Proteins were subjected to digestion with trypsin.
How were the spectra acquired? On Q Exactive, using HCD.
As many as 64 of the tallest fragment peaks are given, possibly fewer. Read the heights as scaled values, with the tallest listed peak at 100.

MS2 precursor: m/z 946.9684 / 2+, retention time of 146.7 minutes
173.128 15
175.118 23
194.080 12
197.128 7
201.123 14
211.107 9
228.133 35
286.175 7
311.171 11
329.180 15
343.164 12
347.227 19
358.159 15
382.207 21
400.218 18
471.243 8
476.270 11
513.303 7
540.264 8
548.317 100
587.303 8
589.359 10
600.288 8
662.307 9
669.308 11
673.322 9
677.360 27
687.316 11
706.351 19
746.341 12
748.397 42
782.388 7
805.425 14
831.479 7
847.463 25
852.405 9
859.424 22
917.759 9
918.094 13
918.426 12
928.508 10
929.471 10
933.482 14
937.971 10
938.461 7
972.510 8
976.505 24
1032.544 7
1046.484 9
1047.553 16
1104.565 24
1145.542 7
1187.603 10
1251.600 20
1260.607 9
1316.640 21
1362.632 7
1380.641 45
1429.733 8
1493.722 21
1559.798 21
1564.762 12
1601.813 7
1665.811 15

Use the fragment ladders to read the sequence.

The precursor sits at m/z 946.9684 with charge 2+, so the neutral mass is 1891.922 Da.

Here is the y series, read from the C-terminus and starting from water plus a proton (19.018):
y1 175.118: +156.100 = R
y 548.317: +373.199 = a gap, not read here
y 677.360: +129.043 = E
y 748.397: +71.037 = A
y 847.463: +99.066 = V
y 976.505: +129.042 = E
y 1104.565: +128.060 = Q
y 1251.600: +147.035 = M(+15.99)
y 1380.641: +129.041 = E
y 1493.722: +113.081 = L/I
y 1564.762: +71.040 = A
y 1665.811: +101.049 = T
Step from the last y ion to MH+: 227.12 = perhaps A + R, or L/I + N, or Q + V (order unknown)

For the b series, read from the N-terminus and start from a proton (1.007):
b2 228.133: +227.126 = perhaps A + R, or L/I + N, or Q + V (order unknown)
b3 329.180: +101.047 = T
b4 400.218: +71.038 = A
b5 513.303: +113.085 = L/I
b 1046.484: +533.181 = a gap, not read here
b 1145.542: +99.058 = V

These steps get as far as [gap 227.126]TALEM[Oxidation]QEVAE[gap 373.199]R, leaving the gaps open. Each L may be isoleucine.

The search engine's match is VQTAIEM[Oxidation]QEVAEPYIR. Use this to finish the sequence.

227.126 Da is VQ, whose residues add up to 227.127.
373.199 Da is PYI, whose residues add up to 373.200.
Its calculated mass is 1891.935 Da, and the precursor gives 1891.922.

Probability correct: 0.99
Assigned peaks: {"175.118": "y1", "211.107": "b2-NH3", "228.133": "b2", "286.175": "TAI internal", "311.171": "b3-H2O", "329.180": "b3", "382.207": "b4-H2O", "400.218": "b4", "513.303": "b5", "548.317": "y4", "677.360": "y5", "748.397": "y6", "847.463": "y7", "937.971": "precursor-H2O++", "938.461": "precursor-NH3++", "976.505": "y8", "1046.484": "b9", "1104.565": "y9", "1145.542": "b10", "1187.603": "y10-CH4SO", "1251.600": "y10", "1316.640": "y11-CH4SO", "1362.632": "y11-H2O", "1380.641": "y11", "1429.733": "y12-CH4SO", "1493.722": "y12", "1564.762": "y13", "1601.813": "y14-CH4SO", "1665.811": "y14"}